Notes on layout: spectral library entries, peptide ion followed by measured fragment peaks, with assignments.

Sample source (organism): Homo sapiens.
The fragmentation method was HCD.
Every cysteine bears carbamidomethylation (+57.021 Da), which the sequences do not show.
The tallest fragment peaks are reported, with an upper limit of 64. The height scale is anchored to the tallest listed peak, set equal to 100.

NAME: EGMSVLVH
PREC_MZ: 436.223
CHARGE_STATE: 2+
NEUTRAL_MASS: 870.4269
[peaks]
x 110.0721; relInt 17; ion imm. H
x 113.0713; relInt 3
x 113.1079; relInt 3
x 120.0815; relInt 6
x 129.1028; relInt 11
x 141.0664; relInt 5
x 141.1026; relInt 4
x 147.1133; relInt 3
x 155.0823; relInt 4
x 156.0774; relInt 100; ion y1
x 157.0835; relInt 6
x 159.1133; relInt 9; ion SV-28 internal
x 169.0615; relInt 13; ion b2-18
x 175.1197; relInt 13
x 185.1656; relInt 4; ion VL-28 internal
x 187.0725; relInt 11; ion b2
x 187.1082; relInt 9; ion SV internal
x 189.0876; relInt 4
x 191.0855; relInt 8; ion MS-28 internal
x 197.1292; relInt 4
x 201.0700; relInt 7; ion MS-18 internal
x 213.1613; relInt 5; ion VL internal
x 217.0827; relInt 6
x 219.0806; relInt 5; ion MS internal
x 219.1497; relInt 3
x 224.1038; relInt 10
x 237.1353; relInt 3; ion y2-18
x 255.1461; relInt 37; ion y2
x 272.1368; relInt 5
x 284.0102; relInt 3
x 289.1638; relInt 9
x 300.1026; relInt 30; ion b3-18
x 300.1928; relInt 17; ion SVL internal
x 313.1520; relInt 3
x 359.1390; relInt 6
x 362.6943; relInt 3; ion y7-18^2
x 368.2310; relInt 45; ion y3
x 369.1241; relInt 21
x 385.2210; relInt 3
x 387.1342; relInt 14; ion b4-18
x 399.2608; relInt 4; ion SVLV internal
x 402.2477; relInt 30
x 426.2350; relInt 6
x 431.2336; relInt 3; ion MSVL internal
x 440.1992; relInt 8
x 442.1942; relInt 3
x 444.2480; relInt 6
x 467.2999; relInt 19; ion y4
x 468.1919; relInt 5
x 509.9955; relInt 3
x 513.2853; relInt 5
x 531.2916; relInt 19
x 536.3215; relInt 4; ion y5-18
x 545.2935; relInt 3
x 554.3322; relInt 39; ion y5
x 555.3457; relInt 8
x 573.2900; relInt 16
x 600.3138; relInt 4
x 602.3107; relInt 5
x 618.3228; relInt 34
x 625.2275; relInt 5
x 685.3716; relInt 4; ion y6
x 715.3994; relInt 3
x 743.4432; relInt 21
Chance of being right: 99%

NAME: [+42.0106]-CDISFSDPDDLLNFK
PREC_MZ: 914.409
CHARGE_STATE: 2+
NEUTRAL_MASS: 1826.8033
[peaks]
x 120.0808; relInt 8; ion imm. F
x 129.1029; relInt 6; ion y1-18
x 136.0755; relInt 12
x 147.1129; relInt 6; ion y1
x 201.1233; relInt 10; ion IS internal
x 203.0486; relInt 5; ion b1
x 207.1126; relInt 17; ion SF-28 internal
x 220.0747; relInt 4
x 235.1071; relInt 11; ion SF internal
x 271.1111; relInt 12
x 294.1807; relInt 11; ion y2
x 300.0647; relInt 4; ion b2-18
x 302.1168; relInt 13
x 318.0753; relInt 52; ion b2
x 318.1409; relInt 6
x 328.1130; relInt 7; ion DPD internal
x 330.1128; relInt 5
x 385.1535; relInt 11
x 391.1995; relInt 5; ion y3-17
x 399.1312; relInt 8
x 403.1642; relInt 62; ion a3
x 408.2238; relInt 26; ion y3
x 417.1456; relInt 4
x 431.1583; relInt 8; ion b3
x 441.1994; relInt 6; ion PDDL internal
x 445.1755; relInt 4
x 455.1605; relInt 12
x 481.2541; relInt 4; ion y8^2
x 482.1719; relInt 5
x 490.1978; relInt 7; ion a4
x 500.1797; relInt 11; ion b4-18
x 505.2155; relInt 5
x 515.3314; relInt 4
x 517.1392; relInt 4
x 518.1953; relInt 9; ion b4
x 521.3080; relInt 17; ion y4
x 534.1662; relInt 4
x 554.2825; relInt 4; ion PDDLL internal
x 602.2300; relInt 6
x 619.2527; relInt 8
x 620.2474; relInt 4
x 628.4140; relInt 7
x 629.2417; relInt 4
x 634.3931; relInt 16; ion y5
x 644.3480; relInt 4
x 647.2531; relInt 5; ion b5-18
x 668.3285; relInt 4; ion PDDLLN internal
x 669.3129; relInt 4
x 749.4187; relInt 10; ion y6
x 756.3450; relInt 3
x 815.3902; relInt 4
x 855.3837; relInt 4
x 864.4445; relInt 4; ion y7
x 867.3258; relInt 4; ion b7
x 943.4964; relInt 4; ion y8-18
x 944.4860; relInt 6
x 961.4983; relInt 100; ion y8
x 1076.5236; relInt 25; ion y9
x 1163.5580; relInt 60; ion y10
x 1172.5944; relInt 9
x 1310.6266; relInt 27; ion y11
x 1379.6592; relInt 4; ion y12-18
x 1380.6510; relInt 4; ion y12-18 iso1
x 1397.6581; relInt 43; ion y12
Chance of being right: 99%

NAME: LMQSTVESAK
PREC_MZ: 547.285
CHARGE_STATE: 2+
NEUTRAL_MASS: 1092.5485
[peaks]
x 140.0314; relInt 2
x 147.1131; relInt 15; ion y1
x 154.2467; relInt 3
x 156.0768; relInt 9
x 157.1339; relInt 16
x 169.1335; relInt 87
x 175.1191; relInt 15
x 181.0605; relInt 3
x 185.1284; relInt 22
x 199.2506; relInt 3
x 204.1374; relInt 3
x 217.1369; relInt 96; ion a2
x 226.0835; relInt 4
x 243.2289; relInt 4
x 244.0939; relInt 4
x 244.1648; relInt 6
x 245.1312; relInt 26; ion b2
x 247.1506; relInt 3
x 258.1446; relInt 8; ion y5-18^2
x 260.1074; relInt 6; ion MQ internal
x 270.1436; relInt 5
x 299.8503; relInt 4
x 305.1818; relInt 18; ion y3
x 312.0334; relInt 3
x 329.1860; relInt 5
x 371.1931; relInt 5
x 373.1891; relInt 6; ion b3
x 388.2552; relInt 4
x 397.6482; relInt 15
x 399.1879; relInt 7
x 416.2140; relInt 41; ion y4-18
x 416.2621; relInt 5
x 434.2256; relInt 18; ion y4
x 453.7440; relInt 6
x 462.2046; relInt 4
x 462.7173; relInt 6
x 490.7351; relInt 6; ion y9^2
x 506.7271; relInt 24
x 518.3087; relInt 5
x 529.6357; relInt 5
x 533.2958; relInt 7; ion y5
x 538.2142; relInt 15
x 574.2916; relInt 26
x 596.7441; relInt 5
x 634.3391; relInt 23; ion y6
x 721.3698; relInt 100; ion y7
x 737.3649; relInt 8
x 794.3733; relInt 32
x 831.4223; relInt 16; ion y8-18
x 832.4052; relInt 62; ion y8-17
x 849.4277; relInt 95; ion y8
x 849.5667; relInt 8
x 909.4046; relInt 65
x 980.4510; relInt 60
Chance of being right: 90%